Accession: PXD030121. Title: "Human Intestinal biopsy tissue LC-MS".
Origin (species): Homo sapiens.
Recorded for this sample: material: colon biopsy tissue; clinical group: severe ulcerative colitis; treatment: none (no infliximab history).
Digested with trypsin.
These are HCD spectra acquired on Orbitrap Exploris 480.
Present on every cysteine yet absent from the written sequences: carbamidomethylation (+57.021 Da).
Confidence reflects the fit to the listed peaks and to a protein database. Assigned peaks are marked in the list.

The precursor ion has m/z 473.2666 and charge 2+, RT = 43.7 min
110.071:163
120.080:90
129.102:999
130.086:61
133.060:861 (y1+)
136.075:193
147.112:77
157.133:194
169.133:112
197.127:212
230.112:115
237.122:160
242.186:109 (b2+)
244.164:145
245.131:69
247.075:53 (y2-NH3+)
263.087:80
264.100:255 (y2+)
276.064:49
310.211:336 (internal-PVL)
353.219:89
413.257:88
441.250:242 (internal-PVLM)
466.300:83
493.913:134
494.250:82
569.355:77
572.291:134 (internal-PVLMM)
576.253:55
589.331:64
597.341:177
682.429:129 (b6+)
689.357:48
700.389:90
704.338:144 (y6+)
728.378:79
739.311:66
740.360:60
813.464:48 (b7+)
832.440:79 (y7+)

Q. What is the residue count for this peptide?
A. 8 amino acid residues.

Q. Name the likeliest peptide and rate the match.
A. {"IKPVLMMN": "95%"}

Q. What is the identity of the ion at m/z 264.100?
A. m/z 264.100, ion y2+, the last 2 residues (MN), charge 1+.

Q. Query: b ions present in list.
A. b2, b6 and b7.

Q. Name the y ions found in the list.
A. y1, y2, y6 and y7.